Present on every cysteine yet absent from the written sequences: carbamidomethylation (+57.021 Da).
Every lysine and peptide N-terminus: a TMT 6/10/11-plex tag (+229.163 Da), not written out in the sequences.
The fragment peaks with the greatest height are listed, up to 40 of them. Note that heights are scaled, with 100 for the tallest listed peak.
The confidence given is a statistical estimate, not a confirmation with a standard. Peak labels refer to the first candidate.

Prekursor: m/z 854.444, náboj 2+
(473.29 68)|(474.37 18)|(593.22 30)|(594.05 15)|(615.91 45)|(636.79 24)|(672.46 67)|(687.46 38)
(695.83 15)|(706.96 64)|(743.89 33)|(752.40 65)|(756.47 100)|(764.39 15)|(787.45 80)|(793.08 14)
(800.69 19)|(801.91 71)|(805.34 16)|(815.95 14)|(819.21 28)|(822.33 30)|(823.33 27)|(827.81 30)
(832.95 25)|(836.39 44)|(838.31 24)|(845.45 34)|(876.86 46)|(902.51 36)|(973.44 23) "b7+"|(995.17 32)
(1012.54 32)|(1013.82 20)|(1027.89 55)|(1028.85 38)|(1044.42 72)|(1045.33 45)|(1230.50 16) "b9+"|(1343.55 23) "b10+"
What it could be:
  LSQSSIQQELCVS (prob. 90%)
PTMs: only the fixed ones | Formula: C68[13C]4H123N18[15N]O26S | Calculated mass: 1706.8712 Da | Cleavages seen: 3 of 12 | Protein match: Zinc finger CCCH domain-containing protein 13 (ZC3H13, Q5T200) | Organism: Homo sapiens | Precursor neutral mass: 1706.873 Da | Order taken from the database: L1-Q7, Q8-E9, C11-S13

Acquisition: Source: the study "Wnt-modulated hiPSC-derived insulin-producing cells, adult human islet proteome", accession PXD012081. Sample species: Homo sapiens. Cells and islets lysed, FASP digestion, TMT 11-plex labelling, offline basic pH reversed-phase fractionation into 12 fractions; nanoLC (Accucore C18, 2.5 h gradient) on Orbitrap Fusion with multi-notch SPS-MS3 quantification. The sample: run type: fraction series; material: hiPSC-derived pancreatic endocrine cells and adult pancreatic islets (mixed in TMT pool); extract: basic pH reversed-phase peptide fraction. The peptides come from proteins digested with trypsin. Peptides were fragmented with CID and the spectra were recorded on Orbitrap Fusion. Fragment m/z values are accurate only to about 0.5.